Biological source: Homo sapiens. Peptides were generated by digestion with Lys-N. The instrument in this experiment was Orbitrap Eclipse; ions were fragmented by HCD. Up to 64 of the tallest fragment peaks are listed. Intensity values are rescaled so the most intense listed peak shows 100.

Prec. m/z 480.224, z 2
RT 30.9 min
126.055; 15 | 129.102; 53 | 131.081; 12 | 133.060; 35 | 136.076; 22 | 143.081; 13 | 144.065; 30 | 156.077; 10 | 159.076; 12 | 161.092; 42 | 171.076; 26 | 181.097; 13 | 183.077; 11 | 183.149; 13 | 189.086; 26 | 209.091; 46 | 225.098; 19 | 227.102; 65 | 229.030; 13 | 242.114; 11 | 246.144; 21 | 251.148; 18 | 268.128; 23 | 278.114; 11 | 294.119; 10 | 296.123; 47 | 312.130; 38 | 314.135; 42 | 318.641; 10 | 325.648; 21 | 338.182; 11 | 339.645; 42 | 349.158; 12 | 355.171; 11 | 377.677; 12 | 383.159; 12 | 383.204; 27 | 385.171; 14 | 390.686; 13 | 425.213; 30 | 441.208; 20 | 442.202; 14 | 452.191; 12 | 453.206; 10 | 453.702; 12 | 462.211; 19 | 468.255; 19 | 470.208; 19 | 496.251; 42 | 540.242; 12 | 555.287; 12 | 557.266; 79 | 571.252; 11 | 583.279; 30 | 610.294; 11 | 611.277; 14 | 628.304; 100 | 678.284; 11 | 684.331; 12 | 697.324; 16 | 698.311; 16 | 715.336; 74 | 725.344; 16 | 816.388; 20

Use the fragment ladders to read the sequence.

With m/z 480.224 and charge 2+, the precursor has a neutral mass of 958.433 Da.

y series | from C-terminus | start H2O + H+ (19.018):
y1 133.060: +114.042 = N
y2 246.144: +113.084 = L/I
y3 383.204: +137.060 = H
y5 557.266: +174.062 = a gap consistent with S + S
y6 628.304: +71.038 = A
y7 715.336: +87.032 = S
y8 816.388: +101.052 = T
The last y ion falls 143.05 short of MH+, which corresponds to T with the terminal +42.01

These singly charged ions give only part of the sequence: [Acetyl]-TTSA[gap 174.062]HLN. Leu and Ile weigh the same, so both are written L.

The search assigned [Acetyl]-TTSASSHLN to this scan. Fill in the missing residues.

174.062: SS, 174.064 by calculation
Whole peptide: calculated 958.436 Da, measured 958.433.

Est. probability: 99%
Fragment matches: 133.060 -> y1, 144.065 -> b1, 227.102 -> b2-H2O, 246.144 -> y2, 294.119 -> internal SSH-H2O, 312.130 -> internal SSH, 314.135 -> b3-H2O, 338.182 -> internal SHL, 383.204 -> y3, 385.171 -> b4-H2O, 425.213 -> internal SSHL, 453.206 -> y4-NH3, 540.242 -> y5-NH3, 557.266 -> y5, 610.294 -> y6-H2O, 611.277 -> y6-NH3, 628.304 -> y6, 697.324 -> y7-H2O, 698.311 -> y7-NH3, 715.336 -> y7, 816.388 -> y8